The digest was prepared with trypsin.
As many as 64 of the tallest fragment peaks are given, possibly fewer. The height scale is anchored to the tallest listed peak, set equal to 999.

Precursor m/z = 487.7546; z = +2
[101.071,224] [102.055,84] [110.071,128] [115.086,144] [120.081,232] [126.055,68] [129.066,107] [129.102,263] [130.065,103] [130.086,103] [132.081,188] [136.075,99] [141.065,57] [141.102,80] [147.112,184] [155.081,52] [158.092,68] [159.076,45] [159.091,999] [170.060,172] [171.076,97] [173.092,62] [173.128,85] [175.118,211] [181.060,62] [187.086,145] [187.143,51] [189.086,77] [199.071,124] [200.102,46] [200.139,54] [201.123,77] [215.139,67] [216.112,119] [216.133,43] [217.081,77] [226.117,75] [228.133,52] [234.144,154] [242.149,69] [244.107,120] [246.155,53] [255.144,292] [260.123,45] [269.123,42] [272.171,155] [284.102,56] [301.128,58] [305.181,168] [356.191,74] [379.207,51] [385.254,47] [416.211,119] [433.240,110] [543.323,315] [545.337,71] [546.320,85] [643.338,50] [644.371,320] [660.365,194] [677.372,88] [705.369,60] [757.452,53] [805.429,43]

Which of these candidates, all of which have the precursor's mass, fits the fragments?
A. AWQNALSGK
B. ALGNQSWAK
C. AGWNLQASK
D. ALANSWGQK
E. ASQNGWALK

Best fit: C

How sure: firm
Marked peaks: 101.071 is a2; 129.066 is b2; 129.102 is y1-H2O; 130.086 is y1-NH3; 147.112 is y1; 159.091 is imm W; 216.133 is y2-H2O; 234.144 is y2; 305.181 is y3; 356.191 is int. NLQ; 416.211 is y4-NH3; 433.240 is y4; 546.320 is y5; 643.338 is y6-NH3; 660.365 is y6